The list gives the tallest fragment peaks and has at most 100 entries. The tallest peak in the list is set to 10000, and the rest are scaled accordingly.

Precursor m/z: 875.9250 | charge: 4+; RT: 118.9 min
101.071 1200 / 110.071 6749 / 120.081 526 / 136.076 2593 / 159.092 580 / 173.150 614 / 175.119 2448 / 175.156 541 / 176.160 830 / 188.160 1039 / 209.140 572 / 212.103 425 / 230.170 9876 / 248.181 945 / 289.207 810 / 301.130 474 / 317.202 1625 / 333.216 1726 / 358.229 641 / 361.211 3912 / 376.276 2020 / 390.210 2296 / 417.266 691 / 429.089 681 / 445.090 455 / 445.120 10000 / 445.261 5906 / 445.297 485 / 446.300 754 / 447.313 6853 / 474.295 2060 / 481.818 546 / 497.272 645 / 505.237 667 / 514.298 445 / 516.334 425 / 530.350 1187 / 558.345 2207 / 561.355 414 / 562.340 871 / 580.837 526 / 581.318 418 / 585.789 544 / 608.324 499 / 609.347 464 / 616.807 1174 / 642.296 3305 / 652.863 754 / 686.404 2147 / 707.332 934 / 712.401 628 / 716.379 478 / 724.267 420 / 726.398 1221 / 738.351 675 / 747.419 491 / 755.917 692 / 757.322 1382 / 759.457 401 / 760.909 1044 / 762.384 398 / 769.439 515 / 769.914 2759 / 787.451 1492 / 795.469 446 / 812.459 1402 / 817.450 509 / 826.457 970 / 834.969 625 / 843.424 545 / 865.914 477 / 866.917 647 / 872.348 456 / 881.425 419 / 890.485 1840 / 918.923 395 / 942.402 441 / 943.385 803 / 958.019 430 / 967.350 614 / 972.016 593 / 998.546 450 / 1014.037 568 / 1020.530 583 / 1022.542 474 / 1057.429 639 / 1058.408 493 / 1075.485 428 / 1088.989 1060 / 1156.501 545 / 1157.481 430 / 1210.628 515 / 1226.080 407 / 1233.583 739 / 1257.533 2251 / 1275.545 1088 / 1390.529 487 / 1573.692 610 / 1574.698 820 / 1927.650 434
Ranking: {"(+229.16)-QQTESK(+229.16)GSFSIQYTYHVDAN(+0.98)DHDQSR": "95%"}
PTMs: a TMT 6/10/11-plex tag on the N-terminus, a TMT 6/10/11-plex tag on K6 and deamidation on N20 | Chemical formula: C144[13C]8H228N40[15N]2O53 | Calculated monoisotopic mass: 3499.6646 Da | Backbone bonds with an ion: 20 of 25 | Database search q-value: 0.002 | Protein match: Semenogelin-1 (SEMG1, P04279) | Position in protein: 55-80 | Species: Homo sapiens | Order not fixed by the main ion series: Q2-E4, S5-K6, Y15-H16, Q24-S25
Peak labels:
m/z 175.119: y1
m/z 390.210: y3
m/z 505.237: y4
m/z 642.296: y5
m/z 757.322: y6
m/z 872.348: y7
m/z 943.385: y8
m/z 1058.408: y9
m/z 1157.481: y10
m/z 358.229: b1
m/z 716.379: b4
m/z 580.837: b6(2+)
m/z 609.347: b7(2+)
m/z 652.863: b8(2+)
m/z 726.398: b9(2+)
m/z 769.914: b10(2+)
m/z 826.457: b11(2+)
m/z 890.485: b12(2+)
m/z 972.016: b13(2+)
m/z 1022.542: b14(2+)
m/z 760.909: b10-H2O(2+)
m/z 817.450: b11-H2O(2+)
m/z 101.071: imm(Q)
m/z 110.071: imm(H)
m/z 120.081: imm(F)
m/z 136.076: imm(Y)
m/z 230.170: intact tag

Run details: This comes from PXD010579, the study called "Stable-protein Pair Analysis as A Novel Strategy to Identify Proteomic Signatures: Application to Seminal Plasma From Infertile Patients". Source species: Homo sapiens. Recorded for this sample: material: seminal plasma. The enzyme used for digestion was trypsin. For these measurements the instrument was LTQ Orbitrap Velos and fragmentation was done by HCD.